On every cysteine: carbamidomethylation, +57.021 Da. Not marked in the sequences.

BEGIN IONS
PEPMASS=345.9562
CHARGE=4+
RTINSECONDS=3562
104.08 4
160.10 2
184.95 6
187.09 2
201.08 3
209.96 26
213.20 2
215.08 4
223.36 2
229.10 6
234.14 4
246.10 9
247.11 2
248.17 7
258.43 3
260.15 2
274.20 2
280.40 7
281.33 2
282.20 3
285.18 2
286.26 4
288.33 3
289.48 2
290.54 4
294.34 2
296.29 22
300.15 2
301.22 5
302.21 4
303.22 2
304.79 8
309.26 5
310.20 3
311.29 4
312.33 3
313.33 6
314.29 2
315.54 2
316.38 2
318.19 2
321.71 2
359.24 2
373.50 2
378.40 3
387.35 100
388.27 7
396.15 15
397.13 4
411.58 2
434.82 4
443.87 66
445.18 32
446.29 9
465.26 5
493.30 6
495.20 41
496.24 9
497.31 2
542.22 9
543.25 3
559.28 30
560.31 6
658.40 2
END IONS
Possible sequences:
  K(+8)QMVIDVLHPGK(+8) (0.99)
Modifications: a heavy SILAC label on K1 and a heavy SILAC label on K12
Elemental formula: C49[13C]12H105N13[15N]4O16S
Monoisotopic mass: 1379.7930 Da
Mass error: +2.0 ppm
Explained intensity: 58%
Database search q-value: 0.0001
Source protein: Small ribosomal subunit protein eS24 (RPS24, P62847)
Protein positions: 21-32
Organism: Homo sapiens
Neutral mass: 1379.796 Da
Fragment annotation: 387.35 = y7^2 | 443.87 = y8^2 | 495.20 = b4 | 559.28 = y5 | 296.29 = y8^3 | 396.15 = b3 | 496.24 = b4 13C | 542.22 = y5-NH3 | 560.31 = y5 13C | 493.30 = y9^2 | 104.08 = M immonium | 397.13 = b3 13C | 543.25 = y5-NH3 13C | 658.40 = y6

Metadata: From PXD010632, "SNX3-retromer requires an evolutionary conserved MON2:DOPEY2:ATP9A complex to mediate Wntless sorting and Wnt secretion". Origin (species): Homo sapiens. Digestion of the proteins employed trypsin. These are CID spectra acquired on LTQ Orbitrap Velos. Fragments were measured at unit resolution, so match them within 0.5 m/z.